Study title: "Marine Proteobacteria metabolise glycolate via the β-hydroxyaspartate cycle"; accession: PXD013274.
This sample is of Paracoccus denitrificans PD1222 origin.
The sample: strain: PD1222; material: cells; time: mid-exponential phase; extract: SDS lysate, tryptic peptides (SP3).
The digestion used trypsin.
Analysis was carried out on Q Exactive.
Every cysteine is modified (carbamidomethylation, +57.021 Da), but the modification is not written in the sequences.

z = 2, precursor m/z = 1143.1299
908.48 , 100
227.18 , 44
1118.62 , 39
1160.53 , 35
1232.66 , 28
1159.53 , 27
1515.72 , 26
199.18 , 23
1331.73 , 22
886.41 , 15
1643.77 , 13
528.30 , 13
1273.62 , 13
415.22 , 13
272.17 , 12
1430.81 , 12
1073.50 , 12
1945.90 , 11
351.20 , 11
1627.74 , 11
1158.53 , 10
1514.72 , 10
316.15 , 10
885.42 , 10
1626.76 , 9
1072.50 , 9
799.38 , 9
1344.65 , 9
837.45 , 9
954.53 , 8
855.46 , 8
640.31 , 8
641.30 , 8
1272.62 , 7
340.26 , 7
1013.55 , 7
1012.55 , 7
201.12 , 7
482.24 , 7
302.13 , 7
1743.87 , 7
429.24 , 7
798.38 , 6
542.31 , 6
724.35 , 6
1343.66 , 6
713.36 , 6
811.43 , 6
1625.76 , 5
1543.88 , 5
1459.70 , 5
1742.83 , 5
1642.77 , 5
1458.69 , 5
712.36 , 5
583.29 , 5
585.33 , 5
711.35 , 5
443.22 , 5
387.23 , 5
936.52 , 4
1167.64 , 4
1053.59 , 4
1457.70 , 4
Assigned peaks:
y2: 272.17
y5: 585.33
y7: 811.43
b9-18: 837.45
b9: 855.46
y8: 908.48
b10-18: 936.52
b10: 954.53
y20-17^2+: 1013.55
b11: 1053.59
y10: 1118.62
b12: 1167.64
y11: 1232.66
y12: 1331.73
y13: 1430.81
y14: 1543.88
Leading candidate: ELGLSGGQLVVNPIPPEAEIPR - good
Calculated mass: 2284.2427 Da | Share of listed intensity explained: 36% | Backbone bonds with an ion: 9 of 21 | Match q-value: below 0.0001 | Observed mass: 2284.245 Da | Order not fixed by the main ion series: E1-Q8, P13-I14, P16-E17, A18-I20, P21-R22
Likely co-fragmented peptide: ILISDVQGNAISWSSAGTMGFK, charge 2, m/z 1141.58; its peaks: b2 227.18, b3 340.26, y3 351.20, y4 482.24, y5 583.29, y6 640.31, y7 711.35, y8 798.38, y9 885.42, y11 1158.53